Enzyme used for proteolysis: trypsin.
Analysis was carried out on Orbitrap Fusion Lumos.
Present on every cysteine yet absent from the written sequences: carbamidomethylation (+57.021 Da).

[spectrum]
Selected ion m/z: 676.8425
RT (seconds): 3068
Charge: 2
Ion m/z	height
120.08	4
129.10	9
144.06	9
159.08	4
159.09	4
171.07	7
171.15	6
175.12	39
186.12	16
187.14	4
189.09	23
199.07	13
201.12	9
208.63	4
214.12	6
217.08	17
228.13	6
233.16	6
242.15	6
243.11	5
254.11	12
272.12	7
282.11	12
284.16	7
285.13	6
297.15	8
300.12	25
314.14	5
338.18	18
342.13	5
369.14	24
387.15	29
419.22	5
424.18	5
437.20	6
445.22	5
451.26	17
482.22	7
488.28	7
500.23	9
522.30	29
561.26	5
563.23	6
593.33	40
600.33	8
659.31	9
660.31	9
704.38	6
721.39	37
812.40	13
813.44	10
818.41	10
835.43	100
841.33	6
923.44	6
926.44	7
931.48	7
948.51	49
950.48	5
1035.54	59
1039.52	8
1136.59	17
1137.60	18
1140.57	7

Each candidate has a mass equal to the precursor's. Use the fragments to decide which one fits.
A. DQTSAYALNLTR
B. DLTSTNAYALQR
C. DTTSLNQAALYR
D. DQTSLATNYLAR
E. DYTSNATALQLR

The answer is C. Match counts for b and y ions: 1 for A, 3 for B, 10 for C, 2 for D and 1 for E.

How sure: 99%
Ions assigned: 175.12 y1, 189.09 a2, 199.07 b2-H2O, 201.12 internal SL, 217.08 b2, 228.13 internal LN, 243.11 internal NQ, 300.12 b3-H2O, 314.14 internal NQA, 338.18 y2, 387.15 b4-H2O, 419.22 internal AALY, 451.26 y3, 500.23 b5-H2O, 522.30 y4, 593.33 y5, 721.39 y6, 818.41 y7-NH3, 835.43 y7, 931.48 y8-NH3, 948.51 y8, 1035.54 y9, 1136.59 y10, 1137.60 y10 iso1